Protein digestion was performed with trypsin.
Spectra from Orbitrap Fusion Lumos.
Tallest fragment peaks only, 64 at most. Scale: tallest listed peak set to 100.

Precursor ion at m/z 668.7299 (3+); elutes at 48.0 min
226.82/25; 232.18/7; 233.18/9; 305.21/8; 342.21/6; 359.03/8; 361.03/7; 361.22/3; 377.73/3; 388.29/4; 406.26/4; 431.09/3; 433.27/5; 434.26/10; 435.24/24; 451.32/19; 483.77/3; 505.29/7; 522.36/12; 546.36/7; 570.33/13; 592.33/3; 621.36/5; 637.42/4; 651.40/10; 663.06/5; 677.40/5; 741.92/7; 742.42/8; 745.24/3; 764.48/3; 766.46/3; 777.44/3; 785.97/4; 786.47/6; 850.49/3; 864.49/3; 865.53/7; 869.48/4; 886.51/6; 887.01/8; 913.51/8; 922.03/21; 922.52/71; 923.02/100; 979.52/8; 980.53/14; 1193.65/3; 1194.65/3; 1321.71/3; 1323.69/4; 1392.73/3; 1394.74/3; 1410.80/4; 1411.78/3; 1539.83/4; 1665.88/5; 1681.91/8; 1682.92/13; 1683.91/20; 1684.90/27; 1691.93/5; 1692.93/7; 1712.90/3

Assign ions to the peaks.
  305.21 whole tag
  406.26 a1
  434.26 b1
  451.32 y1
  505.29 b2
  522.36 y2
  570.33 b5++
  592.33 b3
  651.40 y3
  663.06 prec-NH3+++
  677.40 b7++
  741.92 b8++
  742.42 b8++ M+1
  764.48 y4
  777.44 b9++
  785.97 y9++
  786.47 y9++ M+1
  865.53 y5

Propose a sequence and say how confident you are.
(+304.21)-EASK(+304.21)DTLQ(+0.98)AK(+304.21)
Chance of being right: 99%

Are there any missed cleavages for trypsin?
1 left uncut: after K4.

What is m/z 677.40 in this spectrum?
You are looking at b7++ at m/z 677.40, which corresponds to the first 7 residues (EASKDTL), charge 2+.

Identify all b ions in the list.
b1, b2, b3, b5, b7, b8 and b9.